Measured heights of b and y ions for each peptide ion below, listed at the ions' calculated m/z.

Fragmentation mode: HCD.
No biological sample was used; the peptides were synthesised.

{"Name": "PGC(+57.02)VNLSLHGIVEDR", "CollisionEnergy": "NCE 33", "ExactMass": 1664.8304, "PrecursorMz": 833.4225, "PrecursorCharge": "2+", "data": [[155.081, 194, "b2"], [175.119, 1000, "y1"], [290.146, 229, "y2"], [315.112, 666, "b3"], [414.181, 146, "b4"], [419.188, 87, "y3"], [518.256, 117, "b10(2+)"], [518.257, 117, "y4"], [631.341, 105, "y5"], [688.362, 535, "y6"], [825.421, 632, "y7"], [938.505, 145, "y8"], [1025.537, 338, "y9"], [1252.664, 179, "y11"]]}

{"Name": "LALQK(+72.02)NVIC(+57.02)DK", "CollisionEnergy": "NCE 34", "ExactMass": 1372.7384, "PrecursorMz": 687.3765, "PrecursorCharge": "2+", "data": [[147.113, 232, "y1"], [185.128, 1000, "b2"], [262.140, 372, "y2"], [298.213, 192, "b3"], [426.271, 105, "b4"], [626.387, 26, "b5"], [740.430, 53, "b6"], [839.499, 86, "b7"]]}

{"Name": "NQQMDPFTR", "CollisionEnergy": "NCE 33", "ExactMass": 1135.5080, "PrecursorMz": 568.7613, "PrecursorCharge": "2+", "data": [[175.119, 129, "y1"], [243.109, 155, "b2"], [260.648, 28, "y4(2+)"], [276.167, 30, "y2"], [318.161, 6, "y5(2+)"], [371.167, 68, "b3"], [423.235, 25, "y3"], [502.208, 7, "b4"], [511.740, 14, "y8(2+)"], [520.288, 1000, "y4"], [635.315, 142, "y5"], [766.355, 229, "y6"], [894.414, 304, "y7"], [1022.472, 13, "y8"]]}

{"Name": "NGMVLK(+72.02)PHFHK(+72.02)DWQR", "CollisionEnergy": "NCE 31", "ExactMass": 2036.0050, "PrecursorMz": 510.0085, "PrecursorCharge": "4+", "data": [[175.119, 584, "y1"], [245.132, 139, "y3(2+)"], [402.181, 225, "b4"], [402.704, 163, "y5(2+)"], [406.720, 20, "b7(2+)"], [409.200, 130, "y8(3+)"], [441.551, 162, "y9(3+)"], [471.233, 126, "y6(2+)"], [489.257, 296, "y3"], [508.257, 156, "y10(3+)"], [545.951, 89, "y11(3+)"], [578.974, 9, "y12(3+)"], [604.284, 119, "y4"], [613.297, 328, "y8(2+)"], [617.313, 57, "b10(2+)"], [661.823, 1000, "y9(2+)"], [717.372, 98, "b11(2+)"], [761.881, 188, "y10(2+)"], [804.400, 116, "y5"], [812.433, 28, "b7"], [818.423, 132, "y11(2+)"], [867.957, 61, "y12(2+)"], [941.459, 166, "y6"], [1088.527, 57, "y7"], [1322.639, 48, "y9"]]}

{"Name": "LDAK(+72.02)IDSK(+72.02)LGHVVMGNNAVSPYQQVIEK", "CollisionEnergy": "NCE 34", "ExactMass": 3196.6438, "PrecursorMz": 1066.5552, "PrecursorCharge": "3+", "data": [[147.113, 143, "y1"], [229.118, 367, "b2"], [276.155, 81, "y2"], [300.155, 117, "b3"], [389.239, 163, "y3"], [488.308, 103, "y4"], [500.271, 428, "b4"], [502.774, 72, "y8(2+)"], [613.356, 101, "b5"], [616.366, 156, "y5"], [661.851, 66, "b11(2+)"], [728.383, 50, "b6"], [744.425, 124, "y6"], [1004.541, 738, "y8"], [1091.573, 1000, "y9"], [1190.642, 356, "y10"], [1261.679, 165, "y11"], [1293.155, 90, "y23(2+)"], [1322.695, 74, "b11"], [1375.722, 64, "y12"], [1421.763, 124, "b12"], [1520.832, 132, "b13"], [1546.786, 68, "y14"], [1651.872, 62, "b14"], [1677.827, 103, "y15"]]}

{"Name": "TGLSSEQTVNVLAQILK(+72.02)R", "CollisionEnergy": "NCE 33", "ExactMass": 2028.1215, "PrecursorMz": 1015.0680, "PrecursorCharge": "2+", "data": [[159.076, 81, "b2"], [175.119, 255, "y1"], [272.160, 141, "b3"], [359.193, 95, "b4"], [375.235, 174, "y2"], [446.225, 17, "b5"], [488.319, 265, "y3"], [575.267, 50, "b6"], [601.403, 167, "y4"], [703.326, 56, "b7"], [729.462, 200, "y5"], [800.499, 490, "y6"], [804.373, 47, "b8"], [903.442, 34, "b9"], [913.583, 709, "y7"], [1012.651, 291, "y8"], [1017.485, 40, "b10"], [1116.553, 53, "b11"], [1126.694, 1000, "y9"], [1225.763, 472, "y10"], [1326.810, 510, "y11"], [1454.869, 330, "y12"], [1583.911, 143, "y13"], [1654.901, 28, "b16"], [1670.944, 121, "y14"], [1757.976, 47, "y15"]]}

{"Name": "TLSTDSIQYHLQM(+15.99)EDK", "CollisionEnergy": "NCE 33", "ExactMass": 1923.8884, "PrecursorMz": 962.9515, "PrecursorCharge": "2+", "data": [[147.113, 475, "y1"], [215.139, 1000, "b2"], [262.140, 459, "y2"], [302.171, 136, "b3"], [538.218, 197, "y4"], [666.276, 174, "y5"], [779.360, 309, "y6"], [916.419, 579, "y7"], [1079.483, 198, "y8"], [1207.541, 357, "y9"], [1710.764, 196, "y14"]]}

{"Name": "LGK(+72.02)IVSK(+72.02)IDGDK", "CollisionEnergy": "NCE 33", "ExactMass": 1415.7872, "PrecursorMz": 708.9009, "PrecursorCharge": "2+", "data": [[147.113, 80, "y1"], [171.113, 48, "b2"], [262.140, 16, "y2"], [319.161, 166, "y3"], [371.229, 1000, "b3"], [434.188, 212, "y4"], [484.313, 77, "b4"], [547.272, 151, "y5"], [583.381, 16, "b5"], [623.848, 23, "y10(2+)"], [670.413, 14, "b6"], [747.388, 112, "y6"], [834.420, 532, "y7"], [933.489, 857, "y8"], [1046.573, 535, "y9"], [1246.689, 28, "y10"], [1303.710, 91, "y11"]]}

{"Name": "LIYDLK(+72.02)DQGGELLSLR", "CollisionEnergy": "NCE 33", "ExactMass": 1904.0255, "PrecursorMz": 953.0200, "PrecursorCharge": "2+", "data": [[175.119, 198, "y1"], [227.175, 408, "b2"], [288.203, 89, "y2"], [375.235, 331, "y3"], [390.239, 27, "b3"], [488.319, 146, "y4"], [505.266, 287, "b4"], [601.403, 168, "y5"], [618.350, 44, "b5"], [644.349, 11, "y11(2+)"], [700.891, 12, "y12(2+)"], [730.446, 52, "y6"], [787.467, 150, "y7"], [818.466, 26, "b6"], [844.489, 511, "y8"], [896.478, 11, "y15(2+)"], [933.493, 17, "b7"], [972.547, 513, "y9"], [1061.551, 8, "b8"], [1087.574, 1000, "y10"], [1287.690, 630, "y11"], [1400.774, 203, "y12"], [1515.801, 241, "y13"], [1678.865, 173, "y14"]]}